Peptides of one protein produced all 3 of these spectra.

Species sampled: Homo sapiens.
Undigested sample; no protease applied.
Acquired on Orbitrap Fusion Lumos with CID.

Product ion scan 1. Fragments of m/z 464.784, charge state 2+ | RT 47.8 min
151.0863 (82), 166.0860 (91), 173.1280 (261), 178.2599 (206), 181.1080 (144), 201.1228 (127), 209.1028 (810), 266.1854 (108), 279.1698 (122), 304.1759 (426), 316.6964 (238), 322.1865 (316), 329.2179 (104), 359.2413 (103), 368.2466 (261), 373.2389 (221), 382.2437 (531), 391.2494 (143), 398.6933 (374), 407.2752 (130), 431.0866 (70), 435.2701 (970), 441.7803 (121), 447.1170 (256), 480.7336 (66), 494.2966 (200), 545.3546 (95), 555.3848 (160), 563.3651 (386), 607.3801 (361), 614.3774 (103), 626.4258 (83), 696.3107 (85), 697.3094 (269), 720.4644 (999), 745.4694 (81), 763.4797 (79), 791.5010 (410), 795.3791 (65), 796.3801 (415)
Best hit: HALIKSLF
Reliability: 0.99
Peak identities:
- 720.4644: y6
- 435.2701: b4
- 209.1028: b2
- 382.2437: b7++
- 304.1759: b3-H2O
- 791.5010: y7
- 563.3651: b5
- 607.3801: y5
- 322.1865: b3
- 173.1280: internal-SL-CO
- 316.6964: b6-H2O++
- 373.2389: b7-H2O++
- 494.2966: y4
- 181.1080: a2
- 407.2752: a4
- 201.1228: internal-SL
- 279.1698: y2
- 329.2179: internal-IKS
- 545.3546: b5-H2O
- 166.0860: y1
- 745.4694: b7-H2O
- 763.4797: b7

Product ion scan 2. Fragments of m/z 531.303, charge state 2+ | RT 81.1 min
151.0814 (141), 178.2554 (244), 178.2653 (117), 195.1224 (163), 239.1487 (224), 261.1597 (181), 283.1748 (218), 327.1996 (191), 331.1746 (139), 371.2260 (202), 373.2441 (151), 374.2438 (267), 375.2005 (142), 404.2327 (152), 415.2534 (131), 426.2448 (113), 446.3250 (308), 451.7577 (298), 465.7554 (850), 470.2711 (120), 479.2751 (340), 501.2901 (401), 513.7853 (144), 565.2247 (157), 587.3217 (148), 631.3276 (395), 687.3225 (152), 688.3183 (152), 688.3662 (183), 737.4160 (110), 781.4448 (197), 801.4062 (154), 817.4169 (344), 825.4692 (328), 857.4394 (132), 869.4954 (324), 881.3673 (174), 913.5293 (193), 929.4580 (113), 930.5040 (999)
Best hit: FLLTNNNLL
Reliability: 0.99
Peak identities:
- 930.5040: b8
- 817.4169: b7
- 374.2438: b3
- 688.3662: y6
- 261.1597: b2
- 587.3217: y5

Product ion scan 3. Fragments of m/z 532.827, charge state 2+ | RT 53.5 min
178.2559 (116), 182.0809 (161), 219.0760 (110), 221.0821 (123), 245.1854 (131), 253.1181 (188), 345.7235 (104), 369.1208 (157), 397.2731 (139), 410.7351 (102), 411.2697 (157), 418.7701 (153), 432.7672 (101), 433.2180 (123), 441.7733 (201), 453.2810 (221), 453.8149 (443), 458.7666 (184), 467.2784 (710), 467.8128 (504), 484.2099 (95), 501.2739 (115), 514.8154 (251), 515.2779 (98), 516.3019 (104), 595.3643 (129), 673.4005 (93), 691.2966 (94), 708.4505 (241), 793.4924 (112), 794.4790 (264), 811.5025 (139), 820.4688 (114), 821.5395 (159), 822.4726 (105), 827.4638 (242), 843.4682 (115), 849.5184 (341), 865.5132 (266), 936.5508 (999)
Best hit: KSTSRIFLL
Reliability: 0.99
Peak identities:
- 936.5508: y8
- 467.2784: b8++
- 849.5184: y7
- 458.7666: b8-NH3++
- 245.1854: y2
- 820.4688: b7
- 410.7351: b7++
- 673.4005: b6

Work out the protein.
Unconventional myosin-Ib (MYO1B, O43795).

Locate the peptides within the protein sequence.
HALIKSLF (547-554), KSTSRIFLL (1002-1010), FLLTNNNLL (1008-1016).

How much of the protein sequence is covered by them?
Residues covered: 23; residues in the protein: 1136; coverage: 2%.